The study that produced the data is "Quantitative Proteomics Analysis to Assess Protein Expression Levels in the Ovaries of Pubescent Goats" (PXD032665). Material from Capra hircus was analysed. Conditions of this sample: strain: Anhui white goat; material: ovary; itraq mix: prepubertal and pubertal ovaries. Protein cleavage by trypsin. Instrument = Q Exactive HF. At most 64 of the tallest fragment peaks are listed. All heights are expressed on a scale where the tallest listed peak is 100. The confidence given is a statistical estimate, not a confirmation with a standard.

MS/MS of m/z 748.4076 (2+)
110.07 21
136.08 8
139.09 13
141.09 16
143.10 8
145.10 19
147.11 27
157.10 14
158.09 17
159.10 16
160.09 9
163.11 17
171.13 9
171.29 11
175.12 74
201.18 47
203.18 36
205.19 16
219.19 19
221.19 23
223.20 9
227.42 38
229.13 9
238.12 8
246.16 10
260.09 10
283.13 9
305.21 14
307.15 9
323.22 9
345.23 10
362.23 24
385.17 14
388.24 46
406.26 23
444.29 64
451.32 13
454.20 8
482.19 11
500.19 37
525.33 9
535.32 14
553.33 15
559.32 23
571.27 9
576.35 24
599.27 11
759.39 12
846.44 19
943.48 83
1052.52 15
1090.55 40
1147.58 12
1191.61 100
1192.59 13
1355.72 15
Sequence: [iTRAQ8plex]-TFPSAEDVVAR [firm, 99%]
Modified residues: an iTRAQ 8-plex tag on the N-terminus | Formula: C59[13C]7H106N17[15N]O21 | Mass error: +1.4 ppm | Cleavages seen: 9 of 10 | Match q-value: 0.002 | Precursor neutral mass: 1494.801 Da
Fragment assignments: 158.09: y1-NH3; 175.12: y1; 229.13: y2-NH3; 246.16: y2; 305.21: intact tag; 345.23: y3; 385.17: PSAE internal; 406.26: b1; 444.29: y4; 500.19: PSAED internal; 525.33: a2; 535.32: b2-H2O; 553.33: b2; 559.32: y5; 759.39: y7; 846.44: y8; 943.48: y9; 1052.52: b7; 1090.55: y10